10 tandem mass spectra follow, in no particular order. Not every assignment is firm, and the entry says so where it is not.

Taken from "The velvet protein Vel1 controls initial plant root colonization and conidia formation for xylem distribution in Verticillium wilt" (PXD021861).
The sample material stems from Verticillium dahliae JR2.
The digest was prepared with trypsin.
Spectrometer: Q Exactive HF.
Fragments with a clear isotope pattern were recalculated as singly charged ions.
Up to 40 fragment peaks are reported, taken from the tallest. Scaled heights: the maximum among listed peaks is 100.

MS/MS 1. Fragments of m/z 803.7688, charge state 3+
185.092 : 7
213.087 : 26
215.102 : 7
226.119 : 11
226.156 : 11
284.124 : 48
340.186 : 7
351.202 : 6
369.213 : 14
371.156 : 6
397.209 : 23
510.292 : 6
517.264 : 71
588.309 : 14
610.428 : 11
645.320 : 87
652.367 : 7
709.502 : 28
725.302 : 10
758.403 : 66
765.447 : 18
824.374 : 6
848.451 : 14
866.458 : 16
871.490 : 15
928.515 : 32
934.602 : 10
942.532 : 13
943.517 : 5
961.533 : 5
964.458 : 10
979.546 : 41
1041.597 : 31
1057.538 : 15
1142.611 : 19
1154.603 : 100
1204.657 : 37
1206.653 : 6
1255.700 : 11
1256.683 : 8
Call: VDPKPELSIYLPDAIIGAPSGEK
Est. probability: 99%
Also possible: none found
Matched peaks: 517.264 = y5, 645.320 = y7, 758.403 = y8, 871.490 = y9, 942.532 = y10, 1057.538 = y11, 1154.603 = y12, 215.102 = b2, 866.458 = b8, 979.546 = b9, 1142.611 = b10, 1255.700 = b11, 848.451 = b8-H2O, 961.533 = b9-H2O, 185.092 = internal-PS, 213.087 = internal-DP, 226.119 = internal-GAP, 226.156 = internal-PK, 284.124 = internal-PDA, 340.186 = internal-PEL, 371.156 = internal-PSGE, 397.209 = internal-LPDA, 510.292 = internal-PDAII, 652.367 = internal-PKPELS

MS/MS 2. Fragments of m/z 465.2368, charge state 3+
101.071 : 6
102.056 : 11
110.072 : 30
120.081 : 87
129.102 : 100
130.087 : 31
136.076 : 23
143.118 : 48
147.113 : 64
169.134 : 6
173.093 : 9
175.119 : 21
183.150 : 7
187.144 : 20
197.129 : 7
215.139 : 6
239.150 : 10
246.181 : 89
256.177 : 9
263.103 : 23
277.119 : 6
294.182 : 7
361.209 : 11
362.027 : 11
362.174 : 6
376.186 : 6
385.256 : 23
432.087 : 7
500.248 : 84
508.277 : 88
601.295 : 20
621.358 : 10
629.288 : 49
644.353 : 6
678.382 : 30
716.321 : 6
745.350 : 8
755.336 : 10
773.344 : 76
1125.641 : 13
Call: VREDESGIFDVK
Est. probability: 99%
Also possible: none found
Matched peaks: 147.113 = y1, 246.181 = y2, 361.209 = y3, 508.277 = y4, 621.358 = y5, 678.382 = y6, 256.177 = b2, 500.248 = b4, 629.288 = b5, 716.321 = b6, 773.344 = b7, 129.102 = y1-H2O, 130.087 = y1-NH3, 239.150 = b2-NH3, 120.081 = b2-NH3 2+, 755.336 = b7-H2O, 601.295 = a5, 745.350 = a7, 263.103 = internal-FD, 362.174 = internal-FDV, 376.186 = internal-IFD, 102.056 = imm. E

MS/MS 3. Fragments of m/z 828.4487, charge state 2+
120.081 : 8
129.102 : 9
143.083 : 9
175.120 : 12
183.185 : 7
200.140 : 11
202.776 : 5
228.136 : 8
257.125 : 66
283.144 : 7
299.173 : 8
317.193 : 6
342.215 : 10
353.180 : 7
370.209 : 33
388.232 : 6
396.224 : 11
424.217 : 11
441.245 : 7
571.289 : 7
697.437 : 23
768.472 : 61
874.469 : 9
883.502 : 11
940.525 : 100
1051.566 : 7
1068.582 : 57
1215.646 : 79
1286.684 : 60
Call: AANIAFQGDAPVLAAAR
Est. probability: 99%
Also possible: none found
Matched peaks: 175.120 = y1, 317.193 = y3, 388.232 = y4, 697.437 = y7, 768.472 = y8, 883.502 = y9, 940.525 = y10, 1068.582 = y11, 1215.646 = y12, 1286.684 = y13, 143.083 = b2, 257.125 = b3, 370.209 = b4, 441.245 = b5, 1051.566 = y11-NH3, 353.180 = b4-NH3, 424.217 = b5-NH3, 571.289 = b6-NH3, 342.215 = a4, 200.140 = internal-NI-CO, 228.136 = internal-NI, 299.173 = internal-ANI, 120.081 = imm. F

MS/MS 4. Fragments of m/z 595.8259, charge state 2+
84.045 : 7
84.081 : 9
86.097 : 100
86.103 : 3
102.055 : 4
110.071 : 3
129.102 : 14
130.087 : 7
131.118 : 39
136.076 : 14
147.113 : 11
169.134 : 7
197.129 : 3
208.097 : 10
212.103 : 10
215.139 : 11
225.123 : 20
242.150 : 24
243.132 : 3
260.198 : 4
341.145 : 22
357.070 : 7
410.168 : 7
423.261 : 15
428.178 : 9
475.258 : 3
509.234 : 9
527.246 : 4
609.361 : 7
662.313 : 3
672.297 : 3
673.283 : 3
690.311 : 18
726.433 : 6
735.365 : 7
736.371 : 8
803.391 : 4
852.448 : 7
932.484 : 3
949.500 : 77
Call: IQPNESVYIK
Est. probability: 99%
Also possible: none found
Matched peaks: 147.113 = y1, 260.198 = y2, 423.261 = y3, 609.361 = y5, 852.448 = y7, 949.500 = y8, 475.258 = y8 2+, 242.150 = b2, 129.102 = y1-H2O, 130.087 = y1-NH3, 225.123 = b2-NH3, 212.103 = internal-PN, 341.145 = internal-PNE, 428.178 = internal-PNES, 527.246 = internal-PNESV, 690.311 = internal-PNESVY, 84.045 = imm. E-H2O, 84.081 = imm. K-NH3, 86.097 = imm. L/I, 102.055 = imm. E, 136.076 = imm. Y

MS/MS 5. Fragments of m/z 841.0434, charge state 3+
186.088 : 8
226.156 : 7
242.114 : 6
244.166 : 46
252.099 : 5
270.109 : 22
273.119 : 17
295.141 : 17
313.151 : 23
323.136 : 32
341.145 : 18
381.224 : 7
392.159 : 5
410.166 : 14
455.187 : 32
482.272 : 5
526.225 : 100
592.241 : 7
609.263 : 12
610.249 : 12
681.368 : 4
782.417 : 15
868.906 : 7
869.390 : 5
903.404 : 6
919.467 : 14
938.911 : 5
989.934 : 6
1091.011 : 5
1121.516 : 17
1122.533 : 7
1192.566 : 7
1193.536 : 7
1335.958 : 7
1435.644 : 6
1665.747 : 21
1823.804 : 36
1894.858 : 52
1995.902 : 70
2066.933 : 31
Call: [Gln->pyro-Glu]-QASANATASATEDQASDHTAQTHPK
Est. probability: 99%
Also possible: none found
Matched peaks: 244.166 = y2, 381.224 = y3, 482.272 = y4, 681.368 = y6, 782.417 = y7, 919.467 = y8, 1192.566 = y11, 1435.644 = y13, 1665.747 = y15, 868.906 = y16 2+, 1823.804 = y17, 1894.858 = y18, 1995.902 = y19, 2066.933 = y20, 270.109 = b3, 341.145 = b4, 455.187 = b5, 526.225 = b6, 226.156 = y2-H2O, 903.404 = y17-H2O 2+, 938.911 = y18-H2O 2+, 989.934 = y19-NH3 2+, 252.099 = b3-H2O, 323.136 = b4-H2O, 609.263 = b7-H2O, 610.249 = b7-NH3, 242.114 = a3, 313.151 = a4, 186.088 = internal-AN, 273.119 = internal-SAN

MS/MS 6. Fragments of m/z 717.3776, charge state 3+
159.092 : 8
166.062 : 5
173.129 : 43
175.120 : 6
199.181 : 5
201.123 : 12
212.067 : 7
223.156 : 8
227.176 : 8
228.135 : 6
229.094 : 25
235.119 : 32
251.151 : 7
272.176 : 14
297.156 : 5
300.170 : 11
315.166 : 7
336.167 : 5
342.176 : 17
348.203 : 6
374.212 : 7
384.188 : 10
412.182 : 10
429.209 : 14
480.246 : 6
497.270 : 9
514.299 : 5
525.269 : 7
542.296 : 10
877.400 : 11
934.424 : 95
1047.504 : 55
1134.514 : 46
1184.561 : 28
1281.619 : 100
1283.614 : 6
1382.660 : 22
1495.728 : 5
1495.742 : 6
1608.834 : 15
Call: SLNNIILTPHIGGSTEEAQR
Est. probability: 99%
Also possible: none found
Matched peaks: 175.120 = y1, 374.212 = y3, 877.400 = y8, 934.424 = y9, 1047.504 = y10, 1184.561 = y11, 1281.619 = y12, 1382.660 = y13, 1495.742 = y14, 1608.834 = y15, 201.123 = b2, 315.166 = b3, 429.209 = b4, 542.296 = b5, 297.156 = b3-H2O, 412.182 = b4-NH3, 525.269 = b5-NH3, 173.129 = a2, 514.299 = a5, 199.181 = internal-II-CO, 223.156 = internal-HI-CO, 227.176 = internal-II, 228.135 = internal-LN, 229.094 = internal-NN, 235.119 = internal-PH, 251.151 = internal-HI, 336.167 = internal-TPH, 342.176 = internal-LNN, 348.203 = internal-PHI

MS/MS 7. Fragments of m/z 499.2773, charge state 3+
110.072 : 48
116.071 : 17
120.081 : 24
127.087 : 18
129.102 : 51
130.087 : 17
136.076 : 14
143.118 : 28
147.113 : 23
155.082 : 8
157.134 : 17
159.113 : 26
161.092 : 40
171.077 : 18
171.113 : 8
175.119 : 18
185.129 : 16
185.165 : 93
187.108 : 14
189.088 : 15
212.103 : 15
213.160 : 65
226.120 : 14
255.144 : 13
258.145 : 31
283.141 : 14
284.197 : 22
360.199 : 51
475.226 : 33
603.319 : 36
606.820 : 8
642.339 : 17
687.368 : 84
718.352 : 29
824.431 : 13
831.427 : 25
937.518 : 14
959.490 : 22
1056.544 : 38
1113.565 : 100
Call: TSSVAIIHPSDLQK
Est. probability: 90%
Also possible: none found
Matched peaks: 147.113 = y1, 687.368 = y6, 824.431 = y7, 937.518 = y8, 189.088 = b2, 129.102 = y1-H2O, 130.087 = y1-NH3, 258.145 = y2-NH3, 171.077 = b2-H2O, 161.092 = a2, 284.197 = internal-VAI, 110.072 = imm. H

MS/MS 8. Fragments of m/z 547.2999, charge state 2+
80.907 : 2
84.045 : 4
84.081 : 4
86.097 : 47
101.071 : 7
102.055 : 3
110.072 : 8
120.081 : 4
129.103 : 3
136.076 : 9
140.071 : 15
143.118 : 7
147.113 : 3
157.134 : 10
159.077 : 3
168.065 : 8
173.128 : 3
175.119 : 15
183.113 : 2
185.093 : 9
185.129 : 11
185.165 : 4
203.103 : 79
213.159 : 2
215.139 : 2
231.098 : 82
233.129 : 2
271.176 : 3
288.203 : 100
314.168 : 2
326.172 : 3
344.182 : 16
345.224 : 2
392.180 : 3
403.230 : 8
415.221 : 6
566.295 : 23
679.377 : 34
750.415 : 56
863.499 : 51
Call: TELELGYLR
Est. probability: 70%
Also possible: another sequence or form (30%)
Matched peaks: 175.119 = y1, 288.203 = y2, 750.415 = y6, 863.499 = y7, 231.098 = b2, 344.182 = b3, 271.176 = y2-NH3, 326.172 = b3-H2O, 203.103 = a2, 84.045 = imm. E-H2O, 86.097 = imm. L/I, 102.055 = imm. E, 136.076 = imm. Y

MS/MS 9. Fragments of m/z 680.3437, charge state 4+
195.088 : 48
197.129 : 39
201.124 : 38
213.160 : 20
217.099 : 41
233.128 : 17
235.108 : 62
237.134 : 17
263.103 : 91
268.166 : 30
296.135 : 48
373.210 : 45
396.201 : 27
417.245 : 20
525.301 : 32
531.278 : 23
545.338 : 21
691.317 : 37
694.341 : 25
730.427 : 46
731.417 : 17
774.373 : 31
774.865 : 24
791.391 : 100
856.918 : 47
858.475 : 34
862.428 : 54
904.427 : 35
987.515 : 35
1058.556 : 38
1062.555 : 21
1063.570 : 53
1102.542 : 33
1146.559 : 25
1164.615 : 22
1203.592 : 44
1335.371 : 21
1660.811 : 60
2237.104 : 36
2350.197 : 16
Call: AVM[Oxidation]DKHDKPYAGFAIPVAPYGTPEK
Est. probability: 90%
Also possible: none found
Matched peaks: 373.210 = y3, 531.278 = y5, 694.341 = y6, 791.391 = y7, 396.201 = y7 2+, 862.428 = y8, 1058.556 = y10, 774.373 = b14 2+, 1660.811 = b15, 268.166 = internal-PVA

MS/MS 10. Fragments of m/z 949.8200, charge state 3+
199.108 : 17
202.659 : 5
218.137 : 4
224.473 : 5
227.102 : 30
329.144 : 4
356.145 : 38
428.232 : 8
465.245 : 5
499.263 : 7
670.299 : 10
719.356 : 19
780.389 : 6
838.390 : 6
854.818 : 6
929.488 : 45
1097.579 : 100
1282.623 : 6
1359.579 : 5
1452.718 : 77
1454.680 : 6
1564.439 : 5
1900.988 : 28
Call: IWQALGVDNVEGLPEEPAPITNEDIK
Est. probability: 90%
Also possible: none found
Matched peaks: 719.356 = y6, 929.488 = y8, 465.245 = y8 2+, 1097.579 = y10, 1452.718 = y13, 428.232 = b3, 499.263 = b4, 1282.623 = b12, 199.108 = internal-PE-CO, 227.102 = internal-PE, 329.144 = internal-VDN, 356.145 = internal-PEE, 670.299 = internal-PITNED